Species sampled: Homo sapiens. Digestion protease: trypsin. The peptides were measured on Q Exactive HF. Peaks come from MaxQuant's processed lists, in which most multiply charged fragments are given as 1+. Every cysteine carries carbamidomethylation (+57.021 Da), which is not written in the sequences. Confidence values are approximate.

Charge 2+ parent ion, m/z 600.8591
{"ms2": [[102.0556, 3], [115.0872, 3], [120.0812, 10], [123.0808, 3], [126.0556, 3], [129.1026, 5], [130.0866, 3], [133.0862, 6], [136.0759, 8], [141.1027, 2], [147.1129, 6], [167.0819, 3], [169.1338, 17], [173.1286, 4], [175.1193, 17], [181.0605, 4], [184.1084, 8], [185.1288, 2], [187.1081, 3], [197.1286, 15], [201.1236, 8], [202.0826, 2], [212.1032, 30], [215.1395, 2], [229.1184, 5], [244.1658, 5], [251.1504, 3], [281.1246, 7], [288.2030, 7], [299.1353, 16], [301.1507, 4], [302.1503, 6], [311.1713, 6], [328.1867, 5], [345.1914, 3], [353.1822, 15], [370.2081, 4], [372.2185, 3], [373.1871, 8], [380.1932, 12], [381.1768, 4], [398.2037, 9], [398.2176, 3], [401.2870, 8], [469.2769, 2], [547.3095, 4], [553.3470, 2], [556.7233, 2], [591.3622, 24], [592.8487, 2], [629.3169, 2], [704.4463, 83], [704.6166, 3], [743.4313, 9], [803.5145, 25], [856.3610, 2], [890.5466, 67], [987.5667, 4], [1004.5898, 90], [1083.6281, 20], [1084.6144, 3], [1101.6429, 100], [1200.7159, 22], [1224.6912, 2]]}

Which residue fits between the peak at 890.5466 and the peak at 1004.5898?
Between the peaks lies a gap of 114.0432, matching asparagine (N), for which the residue mass is 114.0429.

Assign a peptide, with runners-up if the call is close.
VPNSVLW(kyn)LLR 90%

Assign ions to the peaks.
y1 = 175.1193, y2 = 288.2030, y3 = 401.2870, y4 = 591.3622, y5 = 704.4463, y6 = 803.5145, y7 = 890.5466, y8 = 1004.5898, y9 = 1101.6429, b2 = 197.1286, b3 = 311.1713, b4 = 398.2037, y8-NH3 = 987.5667, y9-H2O = 1083.6281, y9-NH3 = 1084.6144, b4-H2O = 380.1932, b4-NH3 = 381.1768, a2 = 169.1338, a4 = 370.2081, parent = 1200.7159, internal-PN-CO = 184.1084, internal-SV = 187.1081, internal-NS = 202.0826, internal-PN = 212.1032, internal-PNS-H2O = 281.1246, internal-PNS = 299.1353, internal-NSV = 301.1507

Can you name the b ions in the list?
b2, b3 and b4.